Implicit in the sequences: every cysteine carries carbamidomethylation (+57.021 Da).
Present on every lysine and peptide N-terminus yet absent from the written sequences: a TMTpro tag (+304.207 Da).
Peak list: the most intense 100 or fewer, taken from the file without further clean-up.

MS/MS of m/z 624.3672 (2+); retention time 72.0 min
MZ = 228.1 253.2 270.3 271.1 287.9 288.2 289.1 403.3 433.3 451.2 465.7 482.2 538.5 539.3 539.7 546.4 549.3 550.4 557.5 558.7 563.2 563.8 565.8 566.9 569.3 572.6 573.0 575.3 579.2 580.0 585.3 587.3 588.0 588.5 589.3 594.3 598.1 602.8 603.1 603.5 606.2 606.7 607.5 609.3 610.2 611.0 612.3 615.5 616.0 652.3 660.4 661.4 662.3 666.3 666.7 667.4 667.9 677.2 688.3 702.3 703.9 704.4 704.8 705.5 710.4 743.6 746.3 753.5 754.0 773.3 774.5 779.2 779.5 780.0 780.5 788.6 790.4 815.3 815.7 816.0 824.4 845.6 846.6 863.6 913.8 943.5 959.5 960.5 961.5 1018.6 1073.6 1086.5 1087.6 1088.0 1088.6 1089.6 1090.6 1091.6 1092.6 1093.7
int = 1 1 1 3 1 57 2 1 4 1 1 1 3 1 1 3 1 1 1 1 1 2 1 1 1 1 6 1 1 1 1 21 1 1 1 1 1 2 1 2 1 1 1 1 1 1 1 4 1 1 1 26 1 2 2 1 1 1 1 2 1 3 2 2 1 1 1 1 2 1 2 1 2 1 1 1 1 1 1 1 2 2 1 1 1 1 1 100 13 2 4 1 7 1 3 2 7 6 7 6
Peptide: QLDIADLR
How sure: 0.99
Mods: only the fixed ones
Chemical formula: C48[13C]7H95N13[15N]2O17
Precursor error: -0.6 ppm
Matched intensity: 65%
From protein: Putative methyltransferase (KY5_5166c, A0A291QFD0)
Observed mass: 1246.720 Da
Peak identities:
- y2+, 288.2
- y5+, 587.3
- b1+, 433.3
- b2+, 546.4
- b3+, 661.4
- b4+, 774.5
- b5+, 845.6
- b6+, 960.5
- b7+, 1073.6
- y2-NH3+, 271.1
- prec-H2O++, 615.5
- b3+ isotope, 662.3
- b5+ isotope, 846.6
- b6+ isotope, 961.5

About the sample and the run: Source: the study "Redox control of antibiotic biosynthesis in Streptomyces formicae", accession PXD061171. Sample origin: Streptomyces formicae. The sample: material: whole-cell biomass; medium: SFM agar; time: 5 days growth. Digestion enzyme: trypsin. Recorded with CID fragmentation (instrument: Orbitrap Eclipse). The fragment scans are low resolution (about ±0.5 m/z).